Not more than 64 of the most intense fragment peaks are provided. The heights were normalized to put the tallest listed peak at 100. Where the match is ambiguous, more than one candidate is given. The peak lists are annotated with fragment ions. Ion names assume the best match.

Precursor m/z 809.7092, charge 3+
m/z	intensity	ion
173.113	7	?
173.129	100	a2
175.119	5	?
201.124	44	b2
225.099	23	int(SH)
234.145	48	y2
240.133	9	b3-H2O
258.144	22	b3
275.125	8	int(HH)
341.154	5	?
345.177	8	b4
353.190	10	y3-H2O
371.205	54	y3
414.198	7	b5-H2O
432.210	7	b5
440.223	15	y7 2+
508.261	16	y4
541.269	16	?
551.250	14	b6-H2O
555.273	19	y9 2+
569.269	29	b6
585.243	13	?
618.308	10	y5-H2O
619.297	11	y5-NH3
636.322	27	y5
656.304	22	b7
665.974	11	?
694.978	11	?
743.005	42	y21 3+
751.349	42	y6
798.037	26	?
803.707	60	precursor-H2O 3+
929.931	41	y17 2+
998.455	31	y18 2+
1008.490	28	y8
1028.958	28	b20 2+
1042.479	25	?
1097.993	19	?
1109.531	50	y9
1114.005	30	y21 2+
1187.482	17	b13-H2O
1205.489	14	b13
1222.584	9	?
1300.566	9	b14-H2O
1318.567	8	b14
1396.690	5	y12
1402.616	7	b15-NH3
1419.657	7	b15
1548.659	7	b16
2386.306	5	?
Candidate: SLGSSHSNSSSSSLTEKDQHHSK (prob. 99%)
PTMs: none
Chemical formula: C96H155N33O41
Calculated mass: 2426.1058 Da
Error: -0.0 ppm
Intensity explained: 86%
Bond coverage: 16 of 22
Protein: Protein FAM76B (Fam76b, Q80XP8)
Location: 148-170
Organism: Mus musculus
Observed mass: 2426.106 Da

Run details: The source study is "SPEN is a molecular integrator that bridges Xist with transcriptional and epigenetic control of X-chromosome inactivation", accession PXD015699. Taxon: Mus musculus. For digestion, trypsin was used. How were the spectra acquired? On Q Exactive HF-X, using HCD.